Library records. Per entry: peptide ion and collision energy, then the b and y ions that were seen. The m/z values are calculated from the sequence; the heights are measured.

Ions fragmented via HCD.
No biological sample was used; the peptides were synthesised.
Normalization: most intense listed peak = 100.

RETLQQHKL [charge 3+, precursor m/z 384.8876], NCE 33
132.102 [3] [y1+]
199.132 [1] [y3++]
260.197 [17] [y2+]
286.151 [23] [b2+]
314.674 [1] [b5++]
387.199 [100] [b3+]
397.256 [17] [y3+]
447.233 [1] [b7++]
500.283 [37] [b4+]
511.281 [3] [b8++]
525.314 [2] [y4+]
628.341 [15] [b5+]
653.373 [3] [y5+]
756.400 [7] [b6+]
893.459 [2] [b7+]

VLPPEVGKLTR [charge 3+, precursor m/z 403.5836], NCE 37
175.119 [37] [y1+]
195.129 [1] [y3++]
213.160 [17] [b2+]
259.176 [2] [y4++]
276.167 [19] [y2+]
287.687 [5] [y5++]
337.221 [10] [y6++]
389.251 [31] [y3+]
401.743 [9] [y7++]
450.269 [83] [y8++]
498.795 [30] [y9++]
517.346 [9] [y4+]
574.367 [79] [y5+]
673.436 [100] [y6+]
692.398 [1] [b7+]
802.478 [64] [y7+]
820.493 [1] [b8+]
899.531 [76] [y8+]
996.584 [1] [y9+]

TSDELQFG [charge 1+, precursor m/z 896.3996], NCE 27
189.087 [5] [b2+]
223.108 [5] [y2+]
304.114 [26] [b3+]
351.166 [40] [y3+]
433.157 [100] [b4+]
464.250 [8] [y4+]
546.241 [86] [b5+]
674.299 [56] [b6+]
821.368 [31] [b7+]

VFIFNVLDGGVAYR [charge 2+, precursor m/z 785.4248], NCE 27
175.119 [14] [y1+]
247.144 [74] [b2+]
360.228 [30] [b3+]
409.219 [16] [y3+]
621.340 [14] [b5+]
622.331 [32] [y6+]
720.408 [19] [b6+]
737.358 [42] [y7+]
850.442 [100] [y8+]
949.510 [25] [y9+]
1063.553 [48] [y10+]
1210.621 [60] [y11+]
1323.706 [15] [y12+]

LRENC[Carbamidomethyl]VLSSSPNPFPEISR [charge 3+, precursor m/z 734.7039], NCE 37
175.119 [61] [y1+]
301.169 [9] [y5++]
337.158 [13] [b5++]
504.278 [11] [y4+]
513.278 [8] [b4+]
601.330 [99] [y5+]
748.399 [17] [y6+]
772.377 [20] [b6+]
845.452 [100] [y7+]
885.461 [13] [b7+]
959.495 [19] [y8+]
972.493 [11] [b8+]
1056.547 [54] [y9+]
1059.525 [9] [b9+]
1146.557 [26] [b10+]
1357.653 [10] [b12+]

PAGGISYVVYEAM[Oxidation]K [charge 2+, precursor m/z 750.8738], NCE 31
147.113 [61] [y1+]
169.097 [100] [b2+]
226.119 [87] [b3+]
283.140 [90] [b4+]
294.148 [30] [y2+]
365.185 [30] [y3+]
396.224 [45] [b5+]
483.256 [27] [b6+]
494.228 [18] [y4+]
657.291 [46] [y5+]
745.388 [36] [b8+]
756.360 [47] [y6+]
844.456 [18] [b9+]
855.428 [38] [y7+]
1018.491 [26] [y8+]
1105.523 [58] [y9+]
1332.650 [28] [y12+]
1403.688 [23] [y13+]

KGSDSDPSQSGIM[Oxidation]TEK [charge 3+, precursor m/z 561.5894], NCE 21
147.113 [3] [y1+]
276.155 [1] [y2+]
295.624 [1] [b6++]
319.165 [2] [y5++]
344.151 [16] [b7++]
347.676 [5] [y6++]
377.203 [5] [y3+]
387.667 [23] [b8++]
391.192 [26] [y7++]
451.696 [19] [b9++]
455.221 [26] [y8++]
475.215 [2] [b5+]
495.212 [31] [b10++]
498.737 [1] [y9++]
523.723 [3] [b11++]
524.238 [14] [y4+]
547.263 [19] [y10++]
580.265 [3] [b12++]
590.242 [62] [b6+]
604.777 [1] [y11++]
637.323 [14] [y5+]
653.783 [4] [b13++]
687.294 [8] [b7+]
694.344 [50] [y6+]
704.306 [1] [b14++]
768.828 [3] [b15++]
774.326 [34] [b8+]
777.833 [1] [y15++]
781.376 [100] [y7+]
902.385 [15] [b9+]
909.435 [18] [y8+]
989.417 [3] [b10+]
996.467 [3] [y9+]
1046.438 [4] [b11+]
1093.519 [1] [y10+]
1159.523 [1] [b12+]

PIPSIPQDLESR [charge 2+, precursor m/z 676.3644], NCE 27
175.119 [1] [y1+]
211.144 [19] [b2+]
262.151 [4] [y2+]
308.197 [1] [b3+]
391.194 [1] [y3+]
395.229 [3] [b4+]
422.712 [10] [y7++]
479.254 [5] [y8++]
504.278 [4] [y4+]
508.313 [3] [b5+]
571.296 [100] [y10++]
619.305 [1] [y5+]
627.838 [4] [y11++]
747.363 [2] [y6+]
844.416 [79] [y7+]
957.500 [5] [y8+]
1044.532 [7] [y9+]
1141.585 [75] [y10+]

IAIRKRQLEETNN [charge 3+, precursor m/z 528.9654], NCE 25
133.061 [36] [y1+]
185.128 [1] [b2+]
247.104 [4] [y2+]
348.151 [1] [y3+]
490.330 [1] [b8++]
554.851 [6] [b9++]
566.291 [2] [y9++]
619.372 [16] [b10++]
669.896 [21] [b11++]
700.884 [1] [y11++]
726.918 [100] [b12++]
736.402 [3] [y12++]

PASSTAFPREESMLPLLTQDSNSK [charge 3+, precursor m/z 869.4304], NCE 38
147.113 [21] [y1+]
169.097 [100] [b2+]
234.145 [41] [y2+]
256.129 [44] [b3+]
343.161 [7] [b4+]
348.188 [31] [y3+]
435.220 [57] [y4+]
550.247 [51] [y5+]
587.280 [13] [b11++]
630.796 [16] [b12++]
678.305 [28] [y6+]
779.353 [69] [y7+]
801.385 [6] [b15++]
892.437 [54] [y8+]
1005.521 [25] [y9+]
1102.574 [53] [y10+]
1173.553 [8] [b11+]
1260.585 [13] [b12+]
1391.626 [24] [b13+]
1504.710 [15] [b14+]

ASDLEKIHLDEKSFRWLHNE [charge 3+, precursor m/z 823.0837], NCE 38
148.060 [61] [y1+]
159.076 [19] [b2+]
262.103 [39] [y2+]
274.103 [100] [b3+]
387.187 [24] [b4+]
399.162 [42] [y3+]
512.246 [33] [y4+]
516.230 [25] [b5+]
757.409 [29] [b7+]
855.921 [18] [y13++]
885.463 [12] [b15++]
1088.527 [40] [y8+]
1216.622 [13] [y9+]
1345.665 [18] [y10+]
1460.692 [31] [y11+]
1573.776 [20] [y12+]

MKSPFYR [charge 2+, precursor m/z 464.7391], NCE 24
175.119 [2] [y1+]
260.143 [27] [b2+]
291.655 [1] [y4++]
335.171 [1] [y5++]
338.182 [1] [y2+]
347.175 [14] [b3+]
399.219 [12] [y6++]
444.228 [1] [b4+]
485.251 [1] [y3+]
582.303 [40] [y4+]
669.336 [100] [y5+]
754.359 [1] [b6+]
797.430 [11] [y6+]

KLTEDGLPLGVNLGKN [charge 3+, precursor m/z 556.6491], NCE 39
133.061 [20] [y1+]
242.186 [6] [b2+]
261.156 [21] [y2+]
318.177 [36] [y3+]
343.234 [3] [b3+]
379.208 [3] [b7++]
427.735 [3] [b8++]
431.261 [19] [y4+]
456.269 [13] [y9++]
472.277 [7] [b4+]
545.304 [27] [y5+]
587.304 [7] [b5+]
644.325 [38] [b6+]
701.394 [45] [y7+]
757.409 [100] [b7+]
814.478 [17] [y8+]
854.462 [1] [b8+]
911.531 [12] [y9+]
967.546 [3] [b9+]
1024.567 [8] [b10+]

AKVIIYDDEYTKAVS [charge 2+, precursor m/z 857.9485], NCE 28
200.139 [99] [b2+]
205.118 [5] [y2+]
299.208 [75] [b3+]
404.250 [21] [y4+]
412.292 [64] [b4+]
505.298 [14] [y5+]
525.376 [51] [b5+]
656.327 [4] [b11++]
668.361 [8] [y6+]
688.439 [20] [b6+]
720.374 [20] [b12++]
755.893 [100] [b13++]
797.404 [5] [y7+]
803.466 [11] [b7+]
805.427 [66] [b14++]
822.430 [5] [y14++]
912.431 [12] [y8+]
918.493 [8] [b8+]
1027.458 [16] [y9+]
1047.536 [11] [b9+]
1190.521 [51] [y10+]
1210.599 [17] [b10+]
1303.605 [34] [y11+]
1311.647 [52] [b11+]
1416.689 [25] [y12+]
1439.742 [4] [b12+]
1510.779 [4] [b13+]
1515.758 [12] [y13+]